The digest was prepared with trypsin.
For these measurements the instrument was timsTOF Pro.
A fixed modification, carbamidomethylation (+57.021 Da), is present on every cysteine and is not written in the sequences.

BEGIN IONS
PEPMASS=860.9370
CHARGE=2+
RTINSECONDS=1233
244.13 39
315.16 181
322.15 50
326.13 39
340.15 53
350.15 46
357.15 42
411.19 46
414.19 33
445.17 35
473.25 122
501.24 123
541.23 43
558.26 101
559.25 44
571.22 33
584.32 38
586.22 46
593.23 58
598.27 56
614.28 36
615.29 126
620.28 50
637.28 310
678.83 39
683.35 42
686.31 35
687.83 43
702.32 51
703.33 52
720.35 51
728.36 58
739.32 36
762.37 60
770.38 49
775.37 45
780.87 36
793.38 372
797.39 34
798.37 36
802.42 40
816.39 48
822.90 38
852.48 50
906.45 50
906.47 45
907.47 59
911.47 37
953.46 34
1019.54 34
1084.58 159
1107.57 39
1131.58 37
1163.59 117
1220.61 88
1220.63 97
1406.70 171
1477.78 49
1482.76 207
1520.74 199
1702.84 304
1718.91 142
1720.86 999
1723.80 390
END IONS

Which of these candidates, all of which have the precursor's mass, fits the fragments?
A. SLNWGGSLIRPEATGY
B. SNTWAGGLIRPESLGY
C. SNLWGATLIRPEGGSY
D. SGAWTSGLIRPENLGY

A, i.e. SLNWGGSLIRPEATGY. Counting the matched b and y ions gives 17 for A, 1 for B, 7 for C and 1 for D.

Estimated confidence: 0.99
Matched peaks:
* 315.16 = b3
* 340.15 = y3
* 411.19 = y4
* 473.25 = a4
* 501.24 = b4
* 541.23 = b5-NH3
* 558.26 = b5
* 615.29 = b6
* 637.28 = y6
* 702.32 = b7
* 775.37 = y7-H2O
* 793.38 = y7
* 797.39 = b8-H2O
* 798.37 = b8-NH3
* 906.47 = y8
* 911.47 = b9-NH3
* 1019.54 = y9
* 1084.58 = b10
* 1163.59 = y11
* 1220.63 = y12
* 1406.70 = y13
* 1482.76 = b14
* 1520.74 = y14
* 1720.86 = p